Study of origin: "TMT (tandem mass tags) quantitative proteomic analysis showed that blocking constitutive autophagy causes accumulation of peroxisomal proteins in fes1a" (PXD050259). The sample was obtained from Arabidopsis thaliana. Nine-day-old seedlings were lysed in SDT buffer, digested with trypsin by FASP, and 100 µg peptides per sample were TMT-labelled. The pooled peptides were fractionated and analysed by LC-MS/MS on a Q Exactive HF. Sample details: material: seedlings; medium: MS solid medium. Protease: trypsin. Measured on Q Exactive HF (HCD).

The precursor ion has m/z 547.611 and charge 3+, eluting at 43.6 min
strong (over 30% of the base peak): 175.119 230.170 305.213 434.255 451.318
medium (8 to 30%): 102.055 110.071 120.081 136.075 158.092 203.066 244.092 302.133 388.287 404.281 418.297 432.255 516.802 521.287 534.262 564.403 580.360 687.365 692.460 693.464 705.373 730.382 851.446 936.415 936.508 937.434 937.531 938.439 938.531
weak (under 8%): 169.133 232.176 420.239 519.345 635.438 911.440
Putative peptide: [+304.2071]-ESFENPVAGSGSR [0.90]
Modified residues: a TMTpro tag on the N-terminus
Molecular formula: C63[13C]7H110N18[15N]2O25
Calculated monoisotopic mass: 1639.8127 Da
Intensity explained: 28%
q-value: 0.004
Observed mass: 1639.811 Da
Stretches of unproven order: F3-N5, P6-V7, A8-S12
Assignments: {"immonium E": 102.055, "immonium F": 120.081, "y1-17": 158.092, "y1": 175.119, "tag ion": 305.213, "b1": 434.255, "b2": 521.287, "y6": 534.262, "y8": 730.382, "b5": 911.440}